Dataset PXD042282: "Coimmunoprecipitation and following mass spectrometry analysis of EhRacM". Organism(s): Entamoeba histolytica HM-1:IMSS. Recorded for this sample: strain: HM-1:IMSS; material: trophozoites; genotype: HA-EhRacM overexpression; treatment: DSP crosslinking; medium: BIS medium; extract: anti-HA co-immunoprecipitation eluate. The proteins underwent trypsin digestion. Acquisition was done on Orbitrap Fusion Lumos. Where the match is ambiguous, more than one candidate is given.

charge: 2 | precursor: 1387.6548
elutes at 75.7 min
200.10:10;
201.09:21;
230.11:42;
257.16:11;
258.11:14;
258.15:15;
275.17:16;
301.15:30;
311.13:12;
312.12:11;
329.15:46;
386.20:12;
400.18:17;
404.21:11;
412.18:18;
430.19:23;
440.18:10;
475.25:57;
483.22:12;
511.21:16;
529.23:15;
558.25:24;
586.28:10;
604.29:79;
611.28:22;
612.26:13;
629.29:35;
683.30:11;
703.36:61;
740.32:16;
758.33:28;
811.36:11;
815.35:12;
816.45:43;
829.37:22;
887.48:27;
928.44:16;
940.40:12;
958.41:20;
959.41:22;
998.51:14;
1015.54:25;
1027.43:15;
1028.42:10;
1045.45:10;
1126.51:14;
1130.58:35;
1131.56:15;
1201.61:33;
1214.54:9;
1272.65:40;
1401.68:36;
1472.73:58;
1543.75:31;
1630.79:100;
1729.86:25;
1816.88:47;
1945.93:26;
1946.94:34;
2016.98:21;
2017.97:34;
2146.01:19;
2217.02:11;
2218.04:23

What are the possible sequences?
TQAEQAEAESVSAAEAADQALVEAEQK (confidence 99%)

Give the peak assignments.
200.10 internal QA, 201.09 internal AE, 230.11 b2, 257.16 y2-H2O, 258.11 internal EQ, 258.15 y2-NH3, 275.17 y2, 301.15 b3, 311.13 internal QAE-H2O, 329.15 internal QAE, 386.20 y3-H2O, 400.18 internal AEQA, 404.21 y3, 412.18 b4-H2O, 430.19 b4, 475.25 y4, 558.25 b5, 586.28 y5-H2O, 604.29 y5, 611.28 b6-H2O, 612.26 b6-NH3, 629.29 b6, 703.36 y6, 740.32 b7-H2O, 758.33 b7, 811.36 b8-H2O, 816.45 y7, 829.37 b8, 887.48 y8, 940.40 b9-H2O, 958.41 b9, 959.41 b9 M+1, 998.51 y9-NH3, 1015.54 y9, 1027.43 b10-H2O, 1028.42 b10-NH3, 1045.45 b10, 1126.51 b11-H2O, 1130.58 y10, 1201.61 y11, 1272.65 y12, 1401.68 y13, 1472.73 y14, 1543.75 y15, 1630.79 y16, 1729.86 y17, 1816.88 y18, 1945.93 y19, 1946.94 y19 M+1, 2016.98 y20, 2017.97 y20 M+1, 2146.01 y21

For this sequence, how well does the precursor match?
Taking 1387.6518 as the calculated m/z, the error equals +2.2 ppm.

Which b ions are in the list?
b2, b3, b4, b5, b6, b7, b8, b9 and b10.